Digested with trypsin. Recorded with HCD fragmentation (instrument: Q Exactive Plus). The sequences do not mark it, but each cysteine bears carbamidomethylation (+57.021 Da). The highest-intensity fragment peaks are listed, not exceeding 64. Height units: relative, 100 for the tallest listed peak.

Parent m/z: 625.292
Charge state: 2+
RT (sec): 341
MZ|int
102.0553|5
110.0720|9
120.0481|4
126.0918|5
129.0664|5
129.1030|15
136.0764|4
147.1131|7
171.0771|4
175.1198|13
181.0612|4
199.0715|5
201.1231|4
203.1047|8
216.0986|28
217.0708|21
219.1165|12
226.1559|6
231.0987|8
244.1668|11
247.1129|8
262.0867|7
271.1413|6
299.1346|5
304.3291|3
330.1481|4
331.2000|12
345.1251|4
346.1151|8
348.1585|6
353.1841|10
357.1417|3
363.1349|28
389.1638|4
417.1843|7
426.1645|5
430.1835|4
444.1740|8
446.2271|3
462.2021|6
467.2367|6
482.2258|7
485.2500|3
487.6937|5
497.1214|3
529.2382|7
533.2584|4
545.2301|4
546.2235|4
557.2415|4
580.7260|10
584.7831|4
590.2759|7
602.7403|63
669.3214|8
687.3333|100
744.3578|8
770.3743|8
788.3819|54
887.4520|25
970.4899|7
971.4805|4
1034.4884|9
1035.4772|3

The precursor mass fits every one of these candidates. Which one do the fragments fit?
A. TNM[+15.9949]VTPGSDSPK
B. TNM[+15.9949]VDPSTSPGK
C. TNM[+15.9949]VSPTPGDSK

Answer: A
Compare the matched b and y ions: 13 for A, 7 for B and 7 for C.

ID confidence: 0.99
Peaks accounted for: y_1-H2O 129.1030; y_1 147.1131; b_2-NH3 199.0715; int VT 201.1231; b_2 216.0986; int M[+15.9949]V-CO 219.1165; y_2-H2O 226.1559; y_2 244.1668; int M[+15.9949]V 247.1129; int NM[+15.9949] 262.0867; b_3-CH4SO 299.1346; int M[+15.9949]VT-H2O 330.1481; y_3 331.2000; b_3-H2O 345.1251; int M[+15.9949]VT 348.1585; int PGSD 357.1417; b_3 363.1349; int PGSDS 444.1740; y_4 446.2271; b_4 462.2021; y_5 533.2584; b_5-NH3 546.2235; y_6 590.2759; y_7-H2O 669.3214; y_7 687.3333; y_8-H2O 770.3743; y_8 788.3819; y_9 887.4520; y_10-CH4SO 970.4899; y_10-CH4SO M+1 971.4805; y_10 1034.4884; y_10 M+1 1035.4772